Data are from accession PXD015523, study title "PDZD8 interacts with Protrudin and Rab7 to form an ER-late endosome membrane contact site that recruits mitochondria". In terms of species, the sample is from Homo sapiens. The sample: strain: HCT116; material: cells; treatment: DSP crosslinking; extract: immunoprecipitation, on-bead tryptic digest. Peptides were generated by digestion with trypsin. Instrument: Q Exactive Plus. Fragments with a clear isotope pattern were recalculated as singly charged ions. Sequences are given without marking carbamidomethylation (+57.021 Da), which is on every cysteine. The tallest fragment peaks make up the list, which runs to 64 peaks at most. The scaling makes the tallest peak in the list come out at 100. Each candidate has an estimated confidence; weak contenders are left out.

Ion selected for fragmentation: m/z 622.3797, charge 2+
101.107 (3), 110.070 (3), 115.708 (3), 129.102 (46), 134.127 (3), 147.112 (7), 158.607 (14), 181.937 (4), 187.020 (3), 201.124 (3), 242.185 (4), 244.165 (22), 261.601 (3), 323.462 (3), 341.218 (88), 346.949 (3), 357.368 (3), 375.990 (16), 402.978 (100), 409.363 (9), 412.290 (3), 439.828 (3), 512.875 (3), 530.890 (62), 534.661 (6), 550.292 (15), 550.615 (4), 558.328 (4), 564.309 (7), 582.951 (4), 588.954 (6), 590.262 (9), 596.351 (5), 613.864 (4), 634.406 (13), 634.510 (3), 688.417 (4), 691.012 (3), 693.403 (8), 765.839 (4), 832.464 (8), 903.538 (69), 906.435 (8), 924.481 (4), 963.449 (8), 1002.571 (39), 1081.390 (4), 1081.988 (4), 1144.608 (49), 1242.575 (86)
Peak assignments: 101.11 [a1] | 110.07 [imm H] | 129.10 [y1-H2O] | 147.11 [y1] | 242.19 [b2] | 244.17 [y2] | 341.22 [y3] | 412.29 [b4] | 558.33 [y11++] | 613.86 [precursor-NH3++] | 688.42 [y6] | 693.40 [b7] | 832.46 [y8] | 903.54 [b9] | 1002.57 [y10]
Best match: KLAVGSHPLPPK, 99%
PTMs: none | Calculated monoisotopic mass: 1242.7448 Da | Error: +0.0 ppm | Cleavages seen: 8 of 11 | Taxon: Homo sapiens | Precursor neutral mass: 1242.745 Da